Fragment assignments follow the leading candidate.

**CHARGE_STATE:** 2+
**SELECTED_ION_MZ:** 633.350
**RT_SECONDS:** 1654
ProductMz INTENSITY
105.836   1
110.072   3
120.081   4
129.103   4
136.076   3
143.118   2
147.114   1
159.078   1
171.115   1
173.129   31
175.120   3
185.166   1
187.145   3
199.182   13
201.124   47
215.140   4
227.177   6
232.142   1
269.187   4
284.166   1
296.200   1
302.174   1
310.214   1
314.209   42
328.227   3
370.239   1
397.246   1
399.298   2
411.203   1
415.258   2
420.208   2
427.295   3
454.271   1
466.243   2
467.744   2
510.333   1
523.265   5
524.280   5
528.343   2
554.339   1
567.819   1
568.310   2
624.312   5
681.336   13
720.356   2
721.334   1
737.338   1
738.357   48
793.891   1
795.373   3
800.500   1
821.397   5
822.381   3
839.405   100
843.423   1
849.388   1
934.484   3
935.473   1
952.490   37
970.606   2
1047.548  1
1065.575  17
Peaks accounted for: 175.120 is y1 +R | 232.142 is y2 +G | 466.243 is y4 +SF | 523.265 is y5 +G | 624.312 is y6 +T | 681.336 is y7 +G | 738.357 is y8 +G | 839.405 is y9 +T | 420.208 is y9^2 | 952.490 is y10 +I | 1065.575 is y11 +L | 201.124 is b2 +SI | 314.209 is b3 +L | 427.295 is b4 +I | 528.343 is b5 +T | 721.334 is y8-NH3 | 821.397 is y9-H2O | 822.381 is y9-NH3 | 411.203 is y9-H2O^2 | 934.484 is y10-H2O | 467.744 is y10-H2O^2 | 296.200 is b3-H2O | 510.333 is b5-H2O | 173.129 is a2 | 399.298 is a4 | 159.078 is int TG | 187.145 is int IT-CO | 199.182 is int IL-CO | 215.140 is int IT | 227.177 is int IL | 310.214 is int LIT-H2O | 328.227 is int LIT | 120.081 is immonium F
Best match: SILITGGTGSFGR
Conf.: 99%
Alternatives: none in contention
Modifications: none; Intensity explained: 88%; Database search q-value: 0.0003; Neutral mass: 1264.685 Da

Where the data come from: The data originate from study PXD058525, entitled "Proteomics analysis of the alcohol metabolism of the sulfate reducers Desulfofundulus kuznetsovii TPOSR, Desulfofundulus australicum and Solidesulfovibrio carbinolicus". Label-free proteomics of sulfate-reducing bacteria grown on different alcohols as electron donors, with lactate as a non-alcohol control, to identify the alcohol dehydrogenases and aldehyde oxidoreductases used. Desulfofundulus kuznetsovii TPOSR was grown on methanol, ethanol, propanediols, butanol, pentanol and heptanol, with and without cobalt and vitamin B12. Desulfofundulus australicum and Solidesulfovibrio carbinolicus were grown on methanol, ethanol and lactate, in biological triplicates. The digesting enzyme was trypsin. The fragmentation method was HCD, and the measurements were made on Orbitrap Exploris 480.